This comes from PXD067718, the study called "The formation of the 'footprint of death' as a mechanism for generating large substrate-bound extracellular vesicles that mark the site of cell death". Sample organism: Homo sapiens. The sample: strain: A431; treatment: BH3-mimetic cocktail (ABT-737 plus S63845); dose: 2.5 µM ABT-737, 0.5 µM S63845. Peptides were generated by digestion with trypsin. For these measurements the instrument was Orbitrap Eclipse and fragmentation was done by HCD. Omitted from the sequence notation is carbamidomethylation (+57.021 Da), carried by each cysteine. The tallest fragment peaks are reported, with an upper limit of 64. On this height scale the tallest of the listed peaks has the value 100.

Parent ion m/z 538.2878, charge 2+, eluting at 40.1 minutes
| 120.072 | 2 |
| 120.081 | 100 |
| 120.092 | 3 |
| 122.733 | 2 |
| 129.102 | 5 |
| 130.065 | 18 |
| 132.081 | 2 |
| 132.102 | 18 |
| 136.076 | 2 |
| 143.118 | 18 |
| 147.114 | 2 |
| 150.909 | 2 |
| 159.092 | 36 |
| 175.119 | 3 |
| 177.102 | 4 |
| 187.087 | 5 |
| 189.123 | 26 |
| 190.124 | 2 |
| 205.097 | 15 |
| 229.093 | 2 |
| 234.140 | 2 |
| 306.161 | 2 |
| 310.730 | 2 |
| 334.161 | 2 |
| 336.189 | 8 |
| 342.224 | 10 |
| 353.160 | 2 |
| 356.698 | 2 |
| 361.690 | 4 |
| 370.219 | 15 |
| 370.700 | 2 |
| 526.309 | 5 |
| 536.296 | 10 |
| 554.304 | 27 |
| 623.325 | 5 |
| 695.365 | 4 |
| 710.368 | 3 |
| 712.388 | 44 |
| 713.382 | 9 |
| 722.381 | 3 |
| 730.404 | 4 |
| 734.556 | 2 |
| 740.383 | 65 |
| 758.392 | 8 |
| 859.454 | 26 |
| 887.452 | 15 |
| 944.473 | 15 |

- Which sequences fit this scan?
  RGGVPSWFGL
Confidence: 0.99

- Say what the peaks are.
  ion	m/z
y1	132.102
y2	189.123
y3	336.189
b4	370.219
b5++	234.140
b6	554.304
b7	740.383
b8	887.452
b9	944.473
b6-H2O	536.296
b7-H2O++	361.690
a4	342.224
a6	526.309
a7	712.388
a8	859.454
int. FG-CO	177.102
int. FG	205.097
imm. F	120.081
imm. W	159.092
y2 isotope	190.124

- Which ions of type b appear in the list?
  b4, b5, b6, b7, b8 and b9.